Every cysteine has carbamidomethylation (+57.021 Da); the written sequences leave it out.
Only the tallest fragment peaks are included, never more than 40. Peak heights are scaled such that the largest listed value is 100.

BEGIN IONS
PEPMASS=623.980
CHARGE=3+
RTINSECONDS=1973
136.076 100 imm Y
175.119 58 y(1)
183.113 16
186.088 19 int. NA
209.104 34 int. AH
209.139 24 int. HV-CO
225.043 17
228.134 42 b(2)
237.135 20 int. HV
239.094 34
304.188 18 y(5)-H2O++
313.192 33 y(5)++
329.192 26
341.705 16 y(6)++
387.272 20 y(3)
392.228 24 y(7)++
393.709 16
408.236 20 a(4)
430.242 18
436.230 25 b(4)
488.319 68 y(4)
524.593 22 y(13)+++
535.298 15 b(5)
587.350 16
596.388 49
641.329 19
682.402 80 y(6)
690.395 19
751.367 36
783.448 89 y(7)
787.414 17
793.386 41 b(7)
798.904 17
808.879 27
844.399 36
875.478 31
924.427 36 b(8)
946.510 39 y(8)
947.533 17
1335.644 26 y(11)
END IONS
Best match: LNAHVEEMYTGHTLVR [99%]
Mods: none
Calculated monoisotopic mass: 1868.9203 Da
Explained intensity: 68%
Backbone bonds with an ion: 12 of 15
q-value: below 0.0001
Protein match: Fatty acid ABC transporter ATP-binding/permease protein (FRAAL0789, Q0RSK4)
Protein positions: 255-270
Taxon: Frankia alni
Further peaks fit a co-eluting peptide: GASGTGGAFLTPGR (2+, m/z 624.82): y(3) 329.192, y(4) 430.242, y(6) 690.395, y(9) 875.478

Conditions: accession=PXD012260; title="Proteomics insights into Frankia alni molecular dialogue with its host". The sample originates from Frankia alni ACN14a. Recorded for this sample: strain: ACN14a. The peptides come from proteins digested with trypsin. Data acquired on Q Exactive.